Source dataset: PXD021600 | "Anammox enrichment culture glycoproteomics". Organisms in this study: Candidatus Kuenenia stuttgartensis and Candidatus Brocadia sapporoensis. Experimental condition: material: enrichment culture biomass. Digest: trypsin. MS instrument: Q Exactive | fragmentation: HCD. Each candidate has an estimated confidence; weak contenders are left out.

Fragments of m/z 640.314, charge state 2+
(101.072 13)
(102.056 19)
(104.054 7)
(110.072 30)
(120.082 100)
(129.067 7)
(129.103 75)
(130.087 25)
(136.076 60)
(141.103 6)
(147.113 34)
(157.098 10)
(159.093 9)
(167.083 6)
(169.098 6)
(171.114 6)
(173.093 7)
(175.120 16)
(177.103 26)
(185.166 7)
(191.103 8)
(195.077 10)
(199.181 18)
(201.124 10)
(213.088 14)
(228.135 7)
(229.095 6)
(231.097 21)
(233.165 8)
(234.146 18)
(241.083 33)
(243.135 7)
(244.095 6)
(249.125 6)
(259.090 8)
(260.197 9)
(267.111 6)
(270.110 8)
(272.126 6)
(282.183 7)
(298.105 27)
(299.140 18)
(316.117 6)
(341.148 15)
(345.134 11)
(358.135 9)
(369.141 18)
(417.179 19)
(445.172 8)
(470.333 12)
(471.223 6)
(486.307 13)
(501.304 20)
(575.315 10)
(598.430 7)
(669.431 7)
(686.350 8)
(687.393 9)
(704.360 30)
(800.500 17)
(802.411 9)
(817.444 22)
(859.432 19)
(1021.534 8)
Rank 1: EEGFIENNISK
Match confidence: 0.99
Other contenders: none found
Elemental formula: C55H86N14O21
Bond coverage: 7 of 10
Assignments: [(102.056, "a1"), (120.082, "imm. F"), (129.103, "y1-H2O"), (130.087, "y1-NH3"), (147.113, "y1"), (231.097, "a2"), (234.146, "y2"), (241.083, "b2-H2O"), (259.090, "b2"), (298.105, "b3-H2O"), (316.117, "b3"), (358.135, "internal-ENN"), (445.172, "b4-H2O"), (471.223, "internal-IENN"), (575.315, "y5"), (686.350, "y6-H2O"), (704.360, "y6"), (817.444, "y7"), (1021.534, "y9")]